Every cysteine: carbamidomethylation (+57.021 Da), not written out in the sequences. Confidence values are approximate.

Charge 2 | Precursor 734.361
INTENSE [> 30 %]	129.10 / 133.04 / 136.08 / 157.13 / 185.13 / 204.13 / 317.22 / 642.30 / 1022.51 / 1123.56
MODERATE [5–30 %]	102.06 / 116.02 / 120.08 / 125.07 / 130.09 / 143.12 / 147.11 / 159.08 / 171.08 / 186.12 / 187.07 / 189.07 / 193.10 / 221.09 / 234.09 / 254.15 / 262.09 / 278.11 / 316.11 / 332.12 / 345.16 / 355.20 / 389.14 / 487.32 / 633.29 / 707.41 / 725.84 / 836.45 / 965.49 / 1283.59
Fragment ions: 147.11: y1+, 204.13: y2+, 317.22: y3+, 487.32: y5+, 707.41: y7+, 836.45: y8+, 965.49: y9+, 1022.51: y10+, 1123.56: y11+, 1283.59: y12+, 642.30: y12++, 185.13: b2+, 345.16: b3+, 129.10: y1-H2O+, 130.09: y1-NH3+, 186.12: y2-H2O+, 633.29: y12-H2O++, 157.13: a2+, 159.08: int TG, 187.07: int GE, 193.10: int GY-CO, 221.09: int GY, 234.09: int CT-CO, 262.09: int CT, 278.11: int GYG, 316.11: int GEE, 102.06: imm E, 133.04: imm C(cam), 136.08: imm Y
Interpretation: ALCTGEEGYGILGK (99%)
Modified residues: only the fixed ones | Calculated monoisotopic mass: 1466.7075 Da | Intensity explained: 87% | Backbone bonds with an ion: 10 of 13 | Stretches of unproven order: A1-L2, G8-Y9, G10-I11

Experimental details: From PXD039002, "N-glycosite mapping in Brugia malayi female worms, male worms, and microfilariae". The origin of the sample is Brugia malayi. Recorded for this sample: material: microfilariae; time: microfilariae; treatment: PNGase F deglycosylation in 18O water; extract: total tryptic peptides (no enrichment). The sample was digested using trypsin. MS/MS on Q Exactive, fragmentation by HCD.